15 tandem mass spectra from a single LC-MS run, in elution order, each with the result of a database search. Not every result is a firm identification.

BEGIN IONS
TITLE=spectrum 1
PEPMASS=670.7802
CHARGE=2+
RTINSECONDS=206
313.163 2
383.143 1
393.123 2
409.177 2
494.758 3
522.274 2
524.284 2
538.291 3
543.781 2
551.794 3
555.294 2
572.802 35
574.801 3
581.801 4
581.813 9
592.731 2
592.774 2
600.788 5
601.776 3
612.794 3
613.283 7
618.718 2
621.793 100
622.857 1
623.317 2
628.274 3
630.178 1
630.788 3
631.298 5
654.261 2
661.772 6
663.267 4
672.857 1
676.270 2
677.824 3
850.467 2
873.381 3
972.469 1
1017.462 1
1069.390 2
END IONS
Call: S(ph)RS(ph)PSHTRPR
Reliability: 75%
Could also be: S(ph)RSPS(ph)HTRPR (prob. 5%)
Matched peaks, taking the likeliest candidate: b3-H3PO4 at 393.12 | y9-H3PO4++ at 538.29 | p-H3PO4++ at 621.79 | p-H2O++ at 661.77 | y7 at 850.47 | y8 at 1017.46 | b8 at 1069.39

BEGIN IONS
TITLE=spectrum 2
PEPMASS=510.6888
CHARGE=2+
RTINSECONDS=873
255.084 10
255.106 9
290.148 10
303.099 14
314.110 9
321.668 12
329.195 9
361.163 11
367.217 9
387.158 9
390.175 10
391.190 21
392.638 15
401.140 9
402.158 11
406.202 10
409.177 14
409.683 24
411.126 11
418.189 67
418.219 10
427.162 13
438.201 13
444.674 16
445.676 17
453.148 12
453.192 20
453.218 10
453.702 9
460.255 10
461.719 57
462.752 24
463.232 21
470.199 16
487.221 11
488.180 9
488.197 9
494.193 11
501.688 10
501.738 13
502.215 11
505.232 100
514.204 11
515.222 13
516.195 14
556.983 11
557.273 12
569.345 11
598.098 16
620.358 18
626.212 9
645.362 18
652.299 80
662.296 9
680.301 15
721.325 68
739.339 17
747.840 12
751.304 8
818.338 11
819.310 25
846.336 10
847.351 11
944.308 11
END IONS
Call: SNS(ph)FNTDR
Reliability: 80%
Could also be: S(ph)NSFNTDR (prob. 20%)
Matched peaks, taking the likeliest candidate: y6-H3PO4++ at 361.16 | y3 at 391.19 | y7-H3PO4++ at 418.19 | y4-H2O at 487.22 | p-H2O++ at 501.69 | y4 at 505.23 | y5 at 652.30 | y6-H3PO4 at 721.33

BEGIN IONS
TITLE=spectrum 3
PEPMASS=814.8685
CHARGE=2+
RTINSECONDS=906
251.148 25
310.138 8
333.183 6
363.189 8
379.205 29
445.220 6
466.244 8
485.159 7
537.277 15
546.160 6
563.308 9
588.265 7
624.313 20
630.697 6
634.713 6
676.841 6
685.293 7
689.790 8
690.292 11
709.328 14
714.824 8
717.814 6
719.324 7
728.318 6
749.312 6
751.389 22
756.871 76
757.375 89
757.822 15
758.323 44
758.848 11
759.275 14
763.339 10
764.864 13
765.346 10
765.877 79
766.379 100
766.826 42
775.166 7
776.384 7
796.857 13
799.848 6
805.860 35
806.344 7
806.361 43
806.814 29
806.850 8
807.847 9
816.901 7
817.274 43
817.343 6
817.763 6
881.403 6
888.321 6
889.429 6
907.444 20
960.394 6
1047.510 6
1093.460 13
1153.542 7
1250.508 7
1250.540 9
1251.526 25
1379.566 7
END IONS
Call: LHQSASSS(ph)TSSLSTR
Reliability: 60%
Could also be: LHQSASS(ph)STSSLSTR (prob. 30%)
Matched peaks, taking the likeliest candidate: b2 at 251.15 | b3 at 379.21 | b4 at 466.24 | b5 at 537.28 | y5 at 563.31 | b6 at 624.31 | y13++ at 689.79 | y13++ M+1 at 690.29 | y14-H3PO4++ at 709.33 | y14-H2O++ at 749.31 | y7 at 751.39 | y14++ at 758.32 | p-H3PO4++ at 765.88 | p-H3PO4++ M+1 at 766.38 | p-H2O++ at 805.86 | p-NH3++ at 806.36 | b9-H3PO4 at 881.40 | y9-H3PO4 at 907.44 | y12 at 1250.54

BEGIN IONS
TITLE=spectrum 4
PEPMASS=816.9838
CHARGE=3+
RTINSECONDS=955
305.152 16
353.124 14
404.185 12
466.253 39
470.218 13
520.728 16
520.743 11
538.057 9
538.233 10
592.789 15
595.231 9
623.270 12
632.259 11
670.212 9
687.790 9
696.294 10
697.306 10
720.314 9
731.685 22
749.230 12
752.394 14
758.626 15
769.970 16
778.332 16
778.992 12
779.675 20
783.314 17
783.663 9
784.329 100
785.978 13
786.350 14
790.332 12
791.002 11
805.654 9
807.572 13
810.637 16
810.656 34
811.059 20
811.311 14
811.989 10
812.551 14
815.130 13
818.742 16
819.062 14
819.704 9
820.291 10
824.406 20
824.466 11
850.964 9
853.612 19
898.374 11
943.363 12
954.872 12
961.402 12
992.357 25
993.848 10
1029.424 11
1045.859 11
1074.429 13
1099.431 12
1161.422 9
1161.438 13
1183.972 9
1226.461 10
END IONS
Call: KGS(ph)STDYQESMDTDKDDPHGR
Reliability: 30%
Could also be: KGSS(ph)TDYQESMDTDKDDPHGR (prob. 20%); KGSST(ph)DYQESMDTDKDDPHGR (prob. 15%); KGSSTDY(ph)QESMDTDKDDPHGR (prob. 15%)
Matched peaks, taking the likeliest candidate: b3 at 353.12 | y7-NH3++ at 404.19 | y4 at 466.25 | y8++ at 470.22 | y9++ at 520.74 | y6 at 696.29 | p-H3PO4+++ at 784.33 | p-NH3+++ at 811.31 | y7 at 824.41 | b17-H3PO4++ at 943.36 | y16++ at 954.87 | b17++ at 992.36

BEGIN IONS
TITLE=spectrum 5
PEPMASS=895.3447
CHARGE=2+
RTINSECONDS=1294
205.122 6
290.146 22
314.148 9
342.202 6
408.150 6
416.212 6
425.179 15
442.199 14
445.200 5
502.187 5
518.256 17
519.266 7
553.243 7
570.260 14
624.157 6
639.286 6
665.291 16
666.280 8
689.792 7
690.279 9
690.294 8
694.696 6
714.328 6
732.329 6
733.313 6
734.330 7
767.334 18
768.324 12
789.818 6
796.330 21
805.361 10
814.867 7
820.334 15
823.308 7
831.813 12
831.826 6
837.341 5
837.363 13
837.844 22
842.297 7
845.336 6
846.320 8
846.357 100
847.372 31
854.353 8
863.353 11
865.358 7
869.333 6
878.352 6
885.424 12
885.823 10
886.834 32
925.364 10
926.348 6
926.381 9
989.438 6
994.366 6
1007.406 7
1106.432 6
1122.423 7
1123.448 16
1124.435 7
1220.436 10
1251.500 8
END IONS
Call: GAGQQQS(ph)QEMM(ox)EVDR
Reliability: 95%
Matched peaks: y2 at 290.15 | b4 at 314.15 | b5-NH3 at 425.18 | b5 at 442.20 | y4 at 518.26 | b6-NH3 at 553.24 | b6 at 570.26 | b7-H3PO4 at 639.29 | y5 at 665.29 | y11-H3PO4++ at 689.79 | y11-H3PO4++ M+1 at 690.29 | y6-CH4SO at 732.33 | b8-H3PO4 at 767.33 | y6 at 796.33 | p-H3PO4++ at 846.36 | p-CH4SO++ at 863.35 | p-NH3++ at 886.83 | y7 at 925.36 | y8-CH4SO at 989.44 | b9 at 994.37 | y9 at 1220.44

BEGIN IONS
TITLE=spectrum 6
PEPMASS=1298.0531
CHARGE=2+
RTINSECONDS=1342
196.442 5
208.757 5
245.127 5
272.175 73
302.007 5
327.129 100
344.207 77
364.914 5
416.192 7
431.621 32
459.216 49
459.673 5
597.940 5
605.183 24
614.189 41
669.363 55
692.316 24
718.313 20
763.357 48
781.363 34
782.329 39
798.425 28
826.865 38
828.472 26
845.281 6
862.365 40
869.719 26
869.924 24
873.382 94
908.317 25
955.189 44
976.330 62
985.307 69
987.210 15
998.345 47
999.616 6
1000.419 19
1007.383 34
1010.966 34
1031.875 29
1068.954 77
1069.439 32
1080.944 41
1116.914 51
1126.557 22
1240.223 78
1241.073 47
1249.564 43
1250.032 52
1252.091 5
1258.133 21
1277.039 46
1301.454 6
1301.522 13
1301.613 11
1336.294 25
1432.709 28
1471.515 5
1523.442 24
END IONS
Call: SASNVPSGKS(ph)TDEEEEAQTPQAPR
Reliability: 25%
Could also be: SASNVPSGKST(ph)DEEEEAQTPQAPR (prob. 20%); SASNVPS(ph)GKSTDEEEEAQTPQAPR (prob. 15%)
Matched peaks, taking the likeliest candidate: y2 at 272.18 | b5 at 459.22 | y6 at 669.36 | y19++ at 1068.95 | y10 at 1126.56

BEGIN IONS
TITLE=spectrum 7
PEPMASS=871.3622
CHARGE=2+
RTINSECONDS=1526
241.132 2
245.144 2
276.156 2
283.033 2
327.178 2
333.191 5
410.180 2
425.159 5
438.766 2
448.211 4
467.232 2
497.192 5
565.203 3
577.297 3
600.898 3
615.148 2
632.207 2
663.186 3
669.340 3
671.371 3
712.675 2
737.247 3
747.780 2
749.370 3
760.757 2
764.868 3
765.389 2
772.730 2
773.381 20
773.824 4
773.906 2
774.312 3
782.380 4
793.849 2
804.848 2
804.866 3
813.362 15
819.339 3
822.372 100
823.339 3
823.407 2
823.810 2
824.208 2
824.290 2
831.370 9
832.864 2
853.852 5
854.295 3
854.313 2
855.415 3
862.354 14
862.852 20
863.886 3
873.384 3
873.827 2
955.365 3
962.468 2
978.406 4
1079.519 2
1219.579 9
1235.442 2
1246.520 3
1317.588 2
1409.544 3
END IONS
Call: S(ph)RTAS(ph)GSSVTSLDGTR
Reliability: 70%
Could also be: SRT(ph)AS(ph)GSSVTSLDGTR (prob. 15%)
Matched peaks, taking the likeliest candidate: b3-H3PO4 at 327.18 | y3 at 333.19 | b3 at 425.16 | y4 at 448.21 | b5-H3PO4 at 565.20 | b5 at 663.19 | y7 at 749.37 | p-H3PO4++ at 822.37 | p-H2O++ at 862.35 | p-NH3++ at 862.85 | y11 at 1079.52 | y13-H3PO4 at 1219.58 | y12 at 1246.52 | y13 at 1317.59 | b13 at 1409.54

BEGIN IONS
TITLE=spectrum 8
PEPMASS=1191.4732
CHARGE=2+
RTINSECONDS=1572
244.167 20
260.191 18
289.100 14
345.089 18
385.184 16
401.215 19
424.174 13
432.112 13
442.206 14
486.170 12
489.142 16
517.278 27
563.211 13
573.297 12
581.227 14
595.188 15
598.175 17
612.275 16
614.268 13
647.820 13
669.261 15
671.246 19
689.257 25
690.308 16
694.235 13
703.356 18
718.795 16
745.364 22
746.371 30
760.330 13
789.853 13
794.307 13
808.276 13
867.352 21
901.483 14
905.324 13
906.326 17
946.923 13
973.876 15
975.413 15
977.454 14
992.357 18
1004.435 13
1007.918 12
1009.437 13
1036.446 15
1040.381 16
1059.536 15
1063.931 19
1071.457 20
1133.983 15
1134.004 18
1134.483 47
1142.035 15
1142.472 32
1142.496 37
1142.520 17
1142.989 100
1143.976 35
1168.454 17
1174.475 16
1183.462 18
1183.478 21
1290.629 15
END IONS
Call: GSDC(cam)SSLSESESTKGS(ph)ADC(cam)LPK
Reliability: 25%
Could also be: GSDC(cam)SSLSESES(ph)TKGSADC(cam)LPK (prob. 10%); GSDC(cam)SSLSESEST(ph)KGSADC(cam)LPK (prob. 10%)
Matched peaks, taking the likeliest candidate: y2 at 244.17 | b5-H2O at 489.14 | y4 at 517.28 | b7-H2O at 689.26 | y6 at 703.36 | b8 at 794.31 | b9-H2O at 905.32 | b10-H2O at 992.36 | p-H3PO4++ at 1142.50

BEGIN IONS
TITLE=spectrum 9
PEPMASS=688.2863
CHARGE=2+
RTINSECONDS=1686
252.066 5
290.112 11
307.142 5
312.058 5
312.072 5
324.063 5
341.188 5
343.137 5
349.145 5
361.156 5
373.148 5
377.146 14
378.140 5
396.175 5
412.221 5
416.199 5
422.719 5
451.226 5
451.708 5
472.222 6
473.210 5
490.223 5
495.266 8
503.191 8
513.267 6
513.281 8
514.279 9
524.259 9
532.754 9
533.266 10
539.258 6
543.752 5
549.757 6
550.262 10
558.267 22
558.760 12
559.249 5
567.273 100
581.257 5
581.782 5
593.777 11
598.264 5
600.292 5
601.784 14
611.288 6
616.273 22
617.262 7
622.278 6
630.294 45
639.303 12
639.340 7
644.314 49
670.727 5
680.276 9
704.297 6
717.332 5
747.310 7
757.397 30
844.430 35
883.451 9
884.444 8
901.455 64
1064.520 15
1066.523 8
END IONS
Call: GSS(ph)YGSLMTAHGK
Reliability: 90%
Could also be: GS(ph)SYGSLMTAHGK (prob. 5%)
Matched peaks, taking the likeliest candidate: b3 at 312.06 | y3 at 341.19 | b4-H3PO4 at 377.15 | y8++ at 422.72 | y9++ at 451.23 | y5-H2O at 495.27 | y5 at 513.28 | y10-NH3++ at 524.26 | y10++ at 532.75 | y11-H3PO4++ at 567.27 | y11++ at 616.27 | p-H3PO4++ at 639.30 | y6 at 644.31 | y7 at 757.40 | y8 at 844.43 | y9-H2O at 883.45 | y9-NH3 at 884.44 | y9 at 901.46 | y10 at 1064.52

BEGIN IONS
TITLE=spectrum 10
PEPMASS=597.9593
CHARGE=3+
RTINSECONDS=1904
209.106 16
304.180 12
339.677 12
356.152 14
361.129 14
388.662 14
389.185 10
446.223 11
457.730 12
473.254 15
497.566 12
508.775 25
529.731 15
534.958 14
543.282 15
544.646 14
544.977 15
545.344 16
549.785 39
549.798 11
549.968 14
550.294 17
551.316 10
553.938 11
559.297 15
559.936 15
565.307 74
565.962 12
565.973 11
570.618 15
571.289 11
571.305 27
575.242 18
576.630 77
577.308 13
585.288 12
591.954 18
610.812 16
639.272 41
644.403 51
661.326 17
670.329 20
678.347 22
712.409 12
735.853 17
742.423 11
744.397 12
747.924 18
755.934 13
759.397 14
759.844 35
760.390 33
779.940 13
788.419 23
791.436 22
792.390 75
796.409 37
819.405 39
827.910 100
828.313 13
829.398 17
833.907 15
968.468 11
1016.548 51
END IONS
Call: HAIMRS(ph)PQM(ox)VSAIVR
Reliability: 99%
Matched peaks: b2 at 209.11 | b3-H2O at 304.18 | b6-H3PO4++ at 339.68 | b6++ at 388.66 | y9++ at 508.78 | y10-H3PO4++ at 543.28 | y5 at 545.34 | p-H3PO4+++ at 565.31 | p-CH4SO+++ at 576.63 | p-H2O+++ at 591.95 | y6 at 644.40 | y11-H2O++ at 661.33 | y11++ at 670.33 | b6-H3PO4 at 678.35 | y12++ at 735.85 | b13++ at 759.84 | b14-H3PO4++ at 760.39 | y7 at 791.44 | y13++ at 792.39 | y14-NH3++ at 819.41 | y14++ at 827.91 | y9 at 1016.55

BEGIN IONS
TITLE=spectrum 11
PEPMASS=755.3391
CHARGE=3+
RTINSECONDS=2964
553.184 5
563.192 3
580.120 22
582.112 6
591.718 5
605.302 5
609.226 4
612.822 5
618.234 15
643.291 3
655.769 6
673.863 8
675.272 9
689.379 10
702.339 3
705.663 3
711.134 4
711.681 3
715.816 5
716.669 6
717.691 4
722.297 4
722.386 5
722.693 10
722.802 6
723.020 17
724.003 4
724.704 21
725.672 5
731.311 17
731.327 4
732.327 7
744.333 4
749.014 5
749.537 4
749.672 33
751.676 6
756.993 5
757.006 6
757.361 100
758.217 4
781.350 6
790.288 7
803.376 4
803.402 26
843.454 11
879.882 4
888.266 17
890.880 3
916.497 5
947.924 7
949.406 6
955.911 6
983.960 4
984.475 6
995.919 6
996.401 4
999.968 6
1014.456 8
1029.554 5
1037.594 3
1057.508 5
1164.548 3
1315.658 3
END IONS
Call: C(cam)HS(ph)DPPNPHLIIPTPEGFR
Reliability: 90%
Matched peaks: b9-NH3++ at 553.18 | b4 at 580.12 | y5 at 605.30 | b10-H2O++ at 609.23 | b10++ at 618.23 | p-H3PO4+++ at 722.69 | b12-NH3++ at 722.80 | p-NH3+++ at 749.67 | b7-H3PO4 at 790.29 | y7 at 803.40 | b7 at 888.27

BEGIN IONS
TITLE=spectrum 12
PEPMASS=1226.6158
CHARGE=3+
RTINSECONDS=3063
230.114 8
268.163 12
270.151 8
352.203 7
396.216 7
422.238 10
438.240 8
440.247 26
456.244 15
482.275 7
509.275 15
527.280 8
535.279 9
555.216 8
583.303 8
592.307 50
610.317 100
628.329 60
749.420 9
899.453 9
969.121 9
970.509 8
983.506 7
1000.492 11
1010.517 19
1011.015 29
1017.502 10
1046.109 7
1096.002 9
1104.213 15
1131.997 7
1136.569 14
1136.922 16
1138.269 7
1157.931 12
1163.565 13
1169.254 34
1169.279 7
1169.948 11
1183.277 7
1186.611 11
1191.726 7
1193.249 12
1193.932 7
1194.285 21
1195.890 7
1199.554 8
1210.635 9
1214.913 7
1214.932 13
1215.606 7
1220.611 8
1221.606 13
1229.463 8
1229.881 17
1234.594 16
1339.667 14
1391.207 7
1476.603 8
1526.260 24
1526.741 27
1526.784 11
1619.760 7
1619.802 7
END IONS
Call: TAPVASTPSSTPIPALS(ph)PPTKVPEPNENVGDAVQTK
Reliability: 55%
Matched peaks: int. APV at 268.16 | b5-H2O at 422.24 | b5 at 440.25 | int. PVAST at 456.24 | b6-H2O at 509.28 | b6 at 527.28 | int. PSSTPI at 583.30 | b7-H2O at 610.32 | b7 at 628.33 | b10 at 899.45 | b11 at 1000.49 | y19++ at 1010.52 | y19++ M+1 at 1011.02 | y34+++ at 1169.25 | b13 at 1210.64 | p-H2O+++ at 1220.61 | y23++ at 1234.59 | y25++ at 1339.67 | y31++ at 1619.80

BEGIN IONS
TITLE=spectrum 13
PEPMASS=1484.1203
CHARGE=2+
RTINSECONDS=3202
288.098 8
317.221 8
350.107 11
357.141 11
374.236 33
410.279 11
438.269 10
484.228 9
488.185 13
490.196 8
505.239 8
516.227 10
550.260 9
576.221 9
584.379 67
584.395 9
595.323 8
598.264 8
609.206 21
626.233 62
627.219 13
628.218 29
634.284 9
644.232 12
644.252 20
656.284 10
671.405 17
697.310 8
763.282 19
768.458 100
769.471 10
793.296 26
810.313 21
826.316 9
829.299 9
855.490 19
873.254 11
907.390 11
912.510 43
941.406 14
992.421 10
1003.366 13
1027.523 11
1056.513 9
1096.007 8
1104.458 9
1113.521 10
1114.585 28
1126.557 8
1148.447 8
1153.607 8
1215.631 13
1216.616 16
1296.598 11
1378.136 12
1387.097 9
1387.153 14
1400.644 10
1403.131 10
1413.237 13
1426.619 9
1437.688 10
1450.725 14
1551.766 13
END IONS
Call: MQNNSS(ph)PSIS(ph)PNTSFTSDGSPSPLGGIK
Reliability: 35%
Could also be: MQNNSS(ph)PSISPNTS(ph)FTSDGSPSPLGGIK (prob. 20%); MQNNSS(ph)PSISPNT(ph)SFTSDGSPSPLGGIK (prob. 10%); MQNNS(ph)SPSIS(ph)PNTSFTSDGSPSPLGGIK (prob. 5%)
Matched peaks, taking the likeliest candidate: y3 at 317.22 | int. DGSP at 357.14 | y4 at 374.24 | int. PLGGI at 438.27 | b4 at 488.19 | y6 at 584.38 | b6-H3PO4 at 644.25 | y7 at 671.41 | y8 at 768.46 | y9 at 855.49 | y10 at 912.51 | b9-H3PO4 at 941.41 | y11 at 1027.52 | y22++ at 1113.52 | y12 at 1114.59 | y13 at 1215.63

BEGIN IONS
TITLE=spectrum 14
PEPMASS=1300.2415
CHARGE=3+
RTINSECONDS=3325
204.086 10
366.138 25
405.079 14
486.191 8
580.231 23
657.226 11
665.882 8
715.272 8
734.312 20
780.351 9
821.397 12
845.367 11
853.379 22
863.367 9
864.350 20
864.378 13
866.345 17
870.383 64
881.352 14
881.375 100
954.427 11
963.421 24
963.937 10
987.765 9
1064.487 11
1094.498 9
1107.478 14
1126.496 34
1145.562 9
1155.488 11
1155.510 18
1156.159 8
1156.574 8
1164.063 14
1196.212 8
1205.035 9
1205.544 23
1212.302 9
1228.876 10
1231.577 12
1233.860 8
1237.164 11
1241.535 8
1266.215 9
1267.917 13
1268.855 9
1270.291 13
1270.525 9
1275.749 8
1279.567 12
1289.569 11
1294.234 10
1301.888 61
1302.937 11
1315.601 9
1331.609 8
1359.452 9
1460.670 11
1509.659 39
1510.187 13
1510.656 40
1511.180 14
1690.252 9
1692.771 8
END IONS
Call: SNFSSGPGFPEYGYPADTVWPAM(ox)EQVSSRPTS(ph)PEK
Reliability: 40%
Could also be: SNFSSGPGFPEYGYPADTVWPAM(ox)EQVSS(ph)RPTSPEK (prob. 5%); SNFSSGPGFPEYGYPADTVWPAM(ox)EQVS(ph)SRPTSPEK (prob. 5%); SNFSSGPGFPEYGYPADTVWPAM(ox)EQVSSRPT(ph)SPEK (prob. 5%)
Matched peaks, taking the likeliest candidate: b6 at 580.23 | b8 at 734.31 | y15-H3PO4++ at 821.40 | a9 at 853.38 | b9-H2O at 863.37 | b9-NH3 at 864.35 | y15++ at 870.38 | b9 at 881.38 | y16-H2O++ at 954.43 | y16++ at 963.42 | b11 at 1107.48 | y21++ at 1205.04 | y21++ M+1 at 1205.54 | b12 at 1270.53 | p-H2O+++ at 1294.23 | y26-H3PO4++ at 1460.67 | y26++ at 1509.66

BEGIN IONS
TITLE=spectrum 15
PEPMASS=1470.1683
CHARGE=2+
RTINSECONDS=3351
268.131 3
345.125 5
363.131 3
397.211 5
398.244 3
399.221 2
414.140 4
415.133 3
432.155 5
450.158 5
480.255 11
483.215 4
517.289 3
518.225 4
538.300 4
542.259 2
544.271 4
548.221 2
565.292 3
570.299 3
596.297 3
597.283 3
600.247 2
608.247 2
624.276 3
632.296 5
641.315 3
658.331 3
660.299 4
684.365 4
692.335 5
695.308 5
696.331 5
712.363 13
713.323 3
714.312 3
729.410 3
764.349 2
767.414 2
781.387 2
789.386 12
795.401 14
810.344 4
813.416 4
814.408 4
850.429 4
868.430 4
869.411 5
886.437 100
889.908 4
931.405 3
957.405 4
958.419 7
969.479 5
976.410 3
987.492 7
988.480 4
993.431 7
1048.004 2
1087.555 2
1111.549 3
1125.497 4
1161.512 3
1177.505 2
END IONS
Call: NM(ox)TSPIADFPAPPPYS(ph)AVTPPPDAFSR
Reliability: 75%
Could also be: NM(ox)TSPIADFPAPPPYSAVT(ph)PPPDAFSR (prob. 10%); NM(ox)TSPIADFPAPPPY(ph)SAVTPPPDAFSR (prob. 5%)
Matched peaks, taking the likeliest candidate: b3-H2O at 345.13 | b3 at 363.13 | int. TSPI at 399.22 | b4-H2O at 432.16 | y4 at 480.26 | b5-CH4SO at 483.22 | int. PDAFS at 518.23 | int. PIADF at 544.27 | b6-CH4SO at 596.30 | b6 at 660.30 | y6 at 692.34 | b7-H2O at 713.32 | b7-NH3 at 714.31 | y7 at 789.39 | y8-H2O at 868.43 | y8-NH3 at 869.41 | y8 at 886.44 | y16++ at 889.91 | y9-H2O at 969.48 | b9-NH3 at 976.41 | y9 at 987.49 | b9 at 993.43 | b11 at 1161.51

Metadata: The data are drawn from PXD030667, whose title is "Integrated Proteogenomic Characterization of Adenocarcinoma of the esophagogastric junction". The sample derives from Homo sapiens. Protein cleavage by trypsin. Which instrument? autoflex.